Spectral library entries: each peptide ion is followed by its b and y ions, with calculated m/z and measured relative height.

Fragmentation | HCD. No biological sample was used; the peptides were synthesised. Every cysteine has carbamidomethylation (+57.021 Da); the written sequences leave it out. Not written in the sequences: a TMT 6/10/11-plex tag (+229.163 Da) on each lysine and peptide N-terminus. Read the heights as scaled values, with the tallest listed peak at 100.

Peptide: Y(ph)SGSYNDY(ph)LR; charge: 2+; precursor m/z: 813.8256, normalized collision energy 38
m/z 175.119 I 100.0 "y(1)+";
m/z 288.203 I 9.0 "y(2)+";
m/z 473.200 I 30.0 "b(1)+";
m/z 531.233 I 60.0 "y(3)+";
m/z 560.232 I 12.0 "b(2)+";
m/z 617.253 I 13.0 "b(3)+";
m/z 646.260 I 8.0 "y(4)+";
m/z 704.285 I 17.0 "b(4)+";
m/z 760.303 I 13.0 "y(5)+";
m/z 867.349 I 9.0 "b(5)+";
m/z 923.366 I 9.0 "y(6)+";
m/z 981.392 I 10.0 "b(6)+";
m/z 1010.398 I 8.0 "y(7)+";
m/z 1067.419 I 11.0 "y(8)+";
m/z 1096.419 I 33.0 "b(7)+";
m/z 1154.451 I 16.0 "y(9)+";
m/z 1339.448 I 5.0 "b(8)+";
m/z 1452.532 I 9.0 "b(9)+"

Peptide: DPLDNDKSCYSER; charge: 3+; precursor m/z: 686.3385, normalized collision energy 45
m/z 175.119 I 62.0 "y(1)+";
m/z 304.162 I 6.0 "y(2)+";
m/z 345.197 I 100.0 "b(1)+";
m/z 391.194 I 8.0 "y(3)+";
m/z 442.250 I 16.0 "b(2)+";
m/z 554.257 I 9.0 "y(4)+";
m/z 555.334 I 10.0 "b(3)+";
m/z 579.792 I 12.0 "y(7)++";
m/z 628.848 I 4.0 "b(7)++";
m/z 637.306 I 1.0 "y(8)++";
m/z 670.361 I 26.0 "b(4)+";
m/z 672.364 I 3.0 "b(8)++";
m/z 694.327 I 8.0 "y(9)++";
m/z 714.288 I 8.0 "y(5)+";
m/z 752.379 I 4.0 "b(9)++";
m/z 784.404 I 4.0 "b(5)+";
m/z 801.320 I 13.0 "y(6)+";
m/z 808.383 I 2.0 "y(11)++";
m/z 856.909 I 5.0 "y(12)++";
m/z 899.431 I 13.0 "b(6)+";
m/z 1158.578 I 3.0 "y(7)+";
m/z 1387.647 I 1.0 "y(9)+"

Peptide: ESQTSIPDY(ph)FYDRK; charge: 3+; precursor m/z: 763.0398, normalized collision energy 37
m/z 266.692 I 34.0 "y(2)++";
m/z 324.206 I 4.0 "y(3)++";
m/z 359.213 I 16.0 "b(1)+";
m/z 376.276 I 12.0 "y(1)+";
m/z 405.737 I 2.0 "y(4)++";
m/z 446.245 I 7.0 "b(2)+";
m/z 479.271 I 2.0 "y(5)++";
m/z 532.377 I 8.0 "y(2)+";
m/z 574.303 I 9.0 "b(3)+";
m/z 600.786 I 34.0 "y(6)++";
m/z 675.351 I 10.0 "b(4)+";
m/z 706.826 I 25.0 "y(8)++";
m/z 762.383 I 29.0 "b(5)+";
m/z 763.368 I 100.0 "y(9)++";
m/z 806.884 I 2.0 "y(10)++";
m/z 810.467 I 2.0 "y(4)+";
m/z 875.467 I 17.0 "b(6)+";
m/z 956.422 I 1.0 "b(13)++";
m/z 964.953 I 3.0 "y(13)++";
m/z 1087.547 I 9.0 "b(8)+";
m/z 1200.565 I 2.0 "y(6)+";
m/z 1412.645 I 7.0 "y(8)+"